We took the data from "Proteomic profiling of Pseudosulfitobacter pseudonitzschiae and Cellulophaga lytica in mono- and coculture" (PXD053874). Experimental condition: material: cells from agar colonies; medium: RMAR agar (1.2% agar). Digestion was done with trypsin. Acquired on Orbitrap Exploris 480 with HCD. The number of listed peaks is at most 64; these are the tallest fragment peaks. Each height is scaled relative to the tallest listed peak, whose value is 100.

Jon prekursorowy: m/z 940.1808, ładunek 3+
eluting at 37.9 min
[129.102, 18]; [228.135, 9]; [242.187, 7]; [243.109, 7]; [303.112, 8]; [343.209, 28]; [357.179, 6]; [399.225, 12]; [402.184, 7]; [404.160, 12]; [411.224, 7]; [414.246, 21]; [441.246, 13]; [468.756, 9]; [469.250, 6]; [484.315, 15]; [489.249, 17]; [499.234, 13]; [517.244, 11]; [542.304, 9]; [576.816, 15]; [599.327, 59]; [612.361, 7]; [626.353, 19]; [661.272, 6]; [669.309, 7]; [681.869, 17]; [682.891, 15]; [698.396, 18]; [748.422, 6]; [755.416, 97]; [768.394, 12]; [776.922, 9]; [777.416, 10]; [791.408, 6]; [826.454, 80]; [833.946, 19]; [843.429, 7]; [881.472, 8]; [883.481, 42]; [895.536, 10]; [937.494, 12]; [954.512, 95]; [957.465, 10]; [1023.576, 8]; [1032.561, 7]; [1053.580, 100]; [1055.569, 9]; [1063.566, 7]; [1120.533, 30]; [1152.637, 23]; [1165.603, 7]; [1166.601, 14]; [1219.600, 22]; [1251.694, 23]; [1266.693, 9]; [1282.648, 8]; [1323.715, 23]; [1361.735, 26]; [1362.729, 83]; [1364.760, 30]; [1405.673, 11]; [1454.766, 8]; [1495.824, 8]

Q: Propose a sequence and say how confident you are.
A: IKLEPSQVQEVLMGNVVQAGVGQAPAR, firm, 99%

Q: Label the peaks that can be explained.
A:
y(3)	343.21
y(4)	414.25
y(5)	542.30
y(6)	599.33
y(7)	698.40
y(8)	755.42
y(9)	826.45
y(10)	954.51
y(11)	1053.58
y(13)	1266.69
y(14)	1323.72
y(15)	1454.77
b(2)	242.19
b(4)	484.32
b(9)	1023.58
b(10)	1152.64
b(10)^2	576.82
b(11)	1251.69
b(11)^2	626.35
b(12)^2	682.89
b(13)	1495.82
b(13)^2	748.42
b(14)^2	776.92
b(15)^2	833.95
b(16)^2	883.48
b(19)^2	1032.56
y(10)-NH3	937.49
y(10)-NH3^2	469.25
int. QV	228.14
int. MGN	303.11
int. VQE	357.18
int. MGNV	402.18
int. NVVQ	441.25
Probable co-eluting peptide: TMNQWVYNGFEVTYK (2+, m/z 940.44): y(3) 411.22, b(5) 661.27, y(7) 843.43, y(8) 957.47, y(9) 1120.53, y(10) 1219.60, y(11) 1405.67